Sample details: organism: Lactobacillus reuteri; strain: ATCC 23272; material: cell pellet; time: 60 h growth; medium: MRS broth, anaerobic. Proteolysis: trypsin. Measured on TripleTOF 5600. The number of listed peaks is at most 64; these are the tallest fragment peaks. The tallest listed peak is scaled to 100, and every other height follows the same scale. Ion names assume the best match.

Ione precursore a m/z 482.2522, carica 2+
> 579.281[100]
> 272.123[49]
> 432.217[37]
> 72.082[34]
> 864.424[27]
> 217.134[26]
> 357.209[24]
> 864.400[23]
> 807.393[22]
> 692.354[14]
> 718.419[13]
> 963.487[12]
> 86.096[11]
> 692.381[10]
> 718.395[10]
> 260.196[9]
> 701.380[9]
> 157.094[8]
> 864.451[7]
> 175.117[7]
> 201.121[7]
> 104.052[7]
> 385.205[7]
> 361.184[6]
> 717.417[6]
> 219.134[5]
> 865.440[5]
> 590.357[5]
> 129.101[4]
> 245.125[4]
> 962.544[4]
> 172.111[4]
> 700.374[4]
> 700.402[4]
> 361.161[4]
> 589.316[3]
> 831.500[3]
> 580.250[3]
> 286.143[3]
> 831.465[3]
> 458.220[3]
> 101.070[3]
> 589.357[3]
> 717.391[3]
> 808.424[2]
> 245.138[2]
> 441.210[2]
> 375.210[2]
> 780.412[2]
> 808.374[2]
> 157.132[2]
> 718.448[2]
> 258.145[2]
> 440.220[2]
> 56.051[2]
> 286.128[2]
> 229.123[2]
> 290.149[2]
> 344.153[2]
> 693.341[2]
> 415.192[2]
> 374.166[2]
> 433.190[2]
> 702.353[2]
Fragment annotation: {"immonium V": 72.082, "immonium L/I": 86.096, "a2": 129.101, "b2": 157.094, "y1": 175.117, "b3": 272.123, "y2": 290.149, "y3-NH3": 344.153, "a4": 357.209, "y3": 361.184, "b4": 385.205, "y4-NH3": 415.192, "y4": 432.217, "y5": 579.281, "y6": 692.381, "y7": 807.393, "y8": 864.424, "y8 13C": 865.440, "p": 963.487}
Putative peptide: VGDIFAADR, probability 99%
Mods: none | Precursor error: +8.0 ppm | Intensity explained: 62% | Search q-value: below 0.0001 | Neutral mass: 962.490 Da | Order not fixed by the main ion series: none